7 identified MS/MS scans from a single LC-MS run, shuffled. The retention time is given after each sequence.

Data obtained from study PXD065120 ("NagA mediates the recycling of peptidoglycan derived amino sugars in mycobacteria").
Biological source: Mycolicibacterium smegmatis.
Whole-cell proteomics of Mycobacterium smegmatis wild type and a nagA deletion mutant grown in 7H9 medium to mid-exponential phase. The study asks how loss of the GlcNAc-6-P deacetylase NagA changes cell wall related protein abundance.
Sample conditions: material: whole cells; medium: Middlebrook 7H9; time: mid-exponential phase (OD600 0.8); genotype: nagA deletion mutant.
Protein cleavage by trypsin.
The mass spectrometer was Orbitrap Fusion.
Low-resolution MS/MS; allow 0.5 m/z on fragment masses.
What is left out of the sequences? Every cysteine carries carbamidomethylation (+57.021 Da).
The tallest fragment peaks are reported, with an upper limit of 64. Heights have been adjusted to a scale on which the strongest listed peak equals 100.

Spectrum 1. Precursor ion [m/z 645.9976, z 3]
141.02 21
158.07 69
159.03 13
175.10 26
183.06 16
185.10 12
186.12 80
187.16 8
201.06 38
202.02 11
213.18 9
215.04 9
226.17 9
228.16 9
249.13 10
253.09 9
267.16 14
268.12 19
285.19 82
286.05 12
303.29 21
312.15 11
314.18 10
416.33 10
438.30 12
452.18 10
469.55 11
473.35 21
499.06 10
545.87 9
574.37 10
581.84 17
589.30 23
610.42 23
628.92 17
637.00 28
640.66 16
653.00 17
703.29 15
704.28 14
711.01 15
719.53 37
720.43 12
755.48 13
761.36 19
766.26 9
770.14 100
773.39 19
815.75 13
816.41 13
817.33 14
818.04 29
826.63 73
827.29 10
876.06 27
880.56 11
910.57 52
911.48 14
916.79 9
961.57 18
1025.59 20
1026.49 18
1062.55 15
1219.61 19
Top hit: NAVLTFAGHDHQASALGAR [almost certain]
Fragment assignments: 158.07 a2; 175.10 y1; 186.12 b2; 228.16 y2-H2O; 267.16 b3-H2O; 268.12 b3-NH3; 285.19 b3; 303.29 y3; 416.33 y4; 574.37 y6; 581.84 y11++; 610.42 y12++; 719.53 y14++; 755.48 y8-H2O; 770.14 y15++; 773.39 y8; 826.63 y16++; 876.06 y17++; 910.57 y9; 1025.59 y10; 1219.61 y12
tR = 37.5 min

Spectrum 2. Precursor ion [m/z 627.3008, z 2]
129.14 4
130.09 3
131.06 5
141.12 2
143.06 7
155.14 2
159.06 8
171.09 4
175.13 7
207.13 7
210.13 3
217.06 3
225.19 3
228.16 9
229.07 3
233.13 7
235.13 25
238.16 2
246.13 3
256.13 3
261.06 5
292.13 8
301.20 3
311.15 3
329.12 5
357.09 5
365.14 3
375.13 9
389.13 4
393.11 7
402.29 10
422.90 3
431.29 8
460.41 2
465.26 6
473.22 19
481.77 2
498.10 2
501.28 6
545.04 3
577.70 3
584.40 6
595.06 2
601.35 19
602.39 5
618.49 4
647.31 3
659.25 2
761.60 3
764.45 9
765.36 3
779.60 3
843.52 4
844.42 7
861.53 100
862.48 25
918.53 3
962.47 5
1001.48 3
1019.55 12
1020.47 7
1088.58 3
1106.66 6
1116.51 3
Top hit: M(ox)SGTPYQAGGIR [almost certain]
Fragment assignments: 175.13 y1; 207.13 a2; 217.06 b2-H2O; 235.13 b2; 292.13 b3; 301.20 y6++; 365.14 a4; 375.13 b4-H2O; 393.11 b4; 402.29 y4; 431.29 y8++; 473.22 y5; 584.40 y6-NH3; 601.35 y6; 602.39 y6 M+1; 764.45 y7; 765.36 y7 M+1; 843.52 y8-H2O; 844.42 y8-NH3; 861.53 y8; 862.48 y8 M+1; 962.47 y9; 1001.48 y10-H2O; 1019.55 y10; 1020.47 y10 M+1; 1088.58 y11-H2O; 1106.66 y11
tR = 28.0 min

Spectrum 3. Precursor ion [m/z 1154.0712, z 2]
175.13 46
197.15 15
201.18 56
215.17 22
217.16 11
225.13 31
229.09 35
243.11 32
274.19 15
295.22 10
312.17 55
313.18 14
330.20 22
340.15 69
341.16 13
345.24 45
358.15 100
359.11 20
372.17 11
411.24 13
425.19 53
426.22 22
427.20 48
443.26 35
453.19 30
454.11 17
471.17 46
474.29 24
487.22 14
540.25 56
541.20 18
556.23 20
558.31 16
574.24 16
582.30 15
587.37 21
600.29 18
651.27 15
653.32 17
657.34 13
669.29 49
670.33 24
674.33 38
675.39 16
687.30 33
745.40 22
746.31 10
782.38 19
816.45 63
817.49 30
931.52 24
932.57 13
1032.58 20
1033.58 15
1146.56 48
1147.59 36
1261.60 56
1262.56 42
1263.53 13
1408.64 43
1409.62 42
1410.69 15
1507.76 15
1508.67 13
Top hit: ELDIESIVFDNTDAASLEAVR [almost certain]
Fragment assignments: 175.13 y1; 215.17 a2; 225.13 b2-H2O; 243.11 b2; 274.19 y2; 330.20 a3; 340.15 b3-H2O; 345.24 y3; 358.15 b3; 359.11 b3 M+1; 443.26 a4; 453.19 b4-H2O; 471.17 b4; 474.29 y4; 574.24 y11++; 582.30 b5-H2O; 587.37 y5; 600.29 b5; 657.34 y6-NH3; 669.29 b6-H2O; 670.33 b6-H2O M+1; 674.33 y6; 675.39 y6 M+1; 687.30 b6; 745.40 y7; 746.31 y7 M+1; 782.38 b7-H2O; 816.45 y8; 817.49 y8 M+1; 931.52 y9; 932.57 y9 M+1; 1032.58 y10; 1033.58 y10 M+1; 1146.56 y11; 1147.59 y11 M+1; 1261.60 y12; 1262.56 y12 M+1; 1408.64 y13; 1409.62 y13 M+1; 1507.76 y14; 1508.67 y14 M+1
tR = 106.8 min

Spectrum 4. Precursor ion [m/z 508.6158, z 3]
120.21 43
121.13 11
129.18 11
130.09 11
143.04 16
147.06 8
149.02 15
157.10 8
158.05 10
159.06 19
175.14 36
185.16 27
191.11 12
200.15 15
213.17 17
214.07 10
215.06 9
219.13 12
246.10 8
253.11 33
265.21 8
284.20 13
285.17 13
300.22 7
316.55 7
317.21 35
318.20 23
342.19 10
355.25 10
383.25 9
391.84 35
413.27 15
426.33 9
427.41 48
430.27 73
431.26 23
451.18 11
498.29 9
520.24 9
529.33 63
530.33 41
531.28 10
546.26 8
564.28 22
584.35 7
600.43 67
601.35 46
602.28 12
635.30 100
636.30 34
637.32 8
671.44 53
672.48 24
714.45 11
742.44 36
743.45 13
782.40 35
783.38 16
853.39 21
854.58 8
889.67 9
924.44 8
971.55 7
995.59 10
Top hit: HDPTLAFAAAVLAAR [almost certain]
Fragment assignments: 120.21 imm. F; 157.10 y1-H2O; 158.05 y1-NH3; 175.14 y1; 246.10 y2; 253.11 b2; 265.21 y5++; 300.22 y3-NH3; 317.21 y3; 391.84 b7++; 413.27 y4-NH3; 427.41 b8++; 430.27 y4; 431.26 y4 M+1; 451.18 b4; 498.29 b10++; 529.33 y5; 546.26 b5-H2O; 564.28 b5; 600.43 y6; 635.30 b6; 636.30 b6 M+1; 671.44 y7; 672.48 y7 M+1; 742.44 y8; 743.45 y8 M+1; 782.40 b7; 783.38 b7 M+1; 853.39 b8; 854.58 b8 M+1; 889.67 y9; 924.44 b9; 995.59 b10
tR = 88.4 min

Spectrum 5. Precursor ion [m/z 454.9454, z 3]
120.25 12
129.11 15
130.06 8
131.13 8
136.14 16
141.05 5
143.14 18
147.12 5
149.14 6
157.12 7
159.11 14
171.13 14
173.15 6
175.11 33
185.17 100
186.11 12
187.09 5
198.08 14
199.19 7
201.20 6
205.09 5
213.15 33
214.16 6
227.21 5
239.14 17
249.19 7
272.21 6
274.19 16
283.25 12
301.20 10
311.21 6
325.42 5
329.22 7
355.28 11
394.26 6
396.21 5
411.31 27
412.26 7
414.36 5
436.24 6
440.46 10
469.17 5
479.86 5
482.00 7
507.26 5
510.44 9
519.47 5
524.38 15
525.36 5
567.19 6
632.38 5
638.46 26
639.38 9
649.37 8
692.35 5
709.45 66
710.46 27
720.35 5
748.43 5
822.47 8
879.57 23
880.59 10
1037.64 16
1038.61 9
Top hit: LVIGTGIANIHVR [almost certain]
Fragment assignments: 157.12 y1-H2O; 175.11 y1; 185.17 a2; 213.15 b2; 274.19 y2; 355.28 y6++ or a4; 394.26 y3-NH3; 411.31 y3; 412.26 y3 M+1; 440.46 y8++; 510.44 y10-H2O++; 519.47 y10++; 524.38 y4; 525.36 y4 M+1; 638.46 y5; 639.38 y5 M+1; 709.45 y6; 710.46 y6 M+1; 879.57 y8; 880.59 y8 M+1; 1037.64 y10; 1038.61 y10 M+1
tR = 57.3 min

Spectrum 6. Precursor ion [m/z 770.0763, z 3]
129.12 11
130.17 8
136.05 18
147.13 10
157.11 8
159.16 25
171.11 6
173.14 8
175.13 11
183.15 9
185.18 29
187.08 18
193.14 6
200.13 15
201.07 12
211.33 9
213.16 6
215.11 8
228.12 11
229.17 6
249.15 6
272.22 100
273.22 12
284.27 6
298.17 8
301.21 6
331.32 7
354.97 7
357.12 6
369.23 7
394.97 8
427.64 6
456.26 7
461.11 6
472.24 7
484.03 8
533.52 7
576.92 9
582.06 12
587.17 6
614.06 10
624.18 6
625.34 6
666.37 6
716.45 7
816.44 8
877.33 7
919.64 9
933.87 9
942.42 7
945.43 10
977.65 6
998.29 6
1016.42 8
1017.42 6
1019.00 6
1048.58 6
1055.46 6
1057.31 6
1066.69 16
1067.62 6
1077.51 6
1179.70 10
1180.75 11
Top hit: LAEELGRPLSLIAESDLNDPR [almost certain]
Fragment assignments: 157.11 a2 or y1-H2O; 175.13 y1; 185.18 b2; 272.22 y2; 369.23 y3-H2O; 816.44 y7; 933.87 y17++; 945.43 y8; 998.29 y18++; 1016.42 y9; 1017.42 y9 M+1; 1019.00 b19++; 1048.58 b10-H2O; 1066.69 b10; 1179.70 b11
tR = 85.8 min

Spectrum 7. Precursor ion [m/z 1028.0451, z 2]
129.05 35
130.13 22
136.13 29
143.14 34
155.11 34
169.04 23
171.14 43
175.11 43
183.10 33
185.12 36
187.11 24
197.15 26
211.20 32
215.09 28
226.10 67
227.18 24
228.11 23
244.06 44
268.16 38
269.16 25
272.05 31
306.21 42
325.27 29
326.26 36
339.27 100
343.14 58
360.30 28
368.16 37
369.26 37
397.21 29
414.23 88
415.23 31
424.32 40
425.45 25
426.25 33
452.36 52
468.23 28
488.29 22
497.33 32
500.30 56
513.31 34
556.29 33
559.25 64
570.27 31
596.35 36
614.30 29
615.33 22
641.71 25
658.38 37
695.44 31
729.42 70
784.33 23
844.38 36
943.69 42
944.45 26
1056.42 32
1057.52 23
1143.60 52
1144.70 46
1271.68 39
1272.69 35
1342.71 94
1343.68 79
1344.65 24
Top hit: AVAGDVTVAQSIVDAVAQANR [almost certain]
Fragment assignments: 143.14 a2; 171.14 b2; 175.11 y1; 360.30 y3; 397.21 b5-NH3; 414.23 b5; 415.23 b5 M+1; 488.29 y4; 513.31 b6; 559.25 y5; 596.35 b7-H2O; 614.30 b7; 658.38 y6; 695.44 b8-H2O; 729.42 y7; 784.33 b9; 844.38 y8; 1056.42 y10; 1057.52 y10 M+1; 1143.60 y11; 1144.70 y11 M+1; 1271.68 y12; 1272.69 y12 M+1; 1342.71 y13; 1343.68 y13 M+1
tR = 103.6 min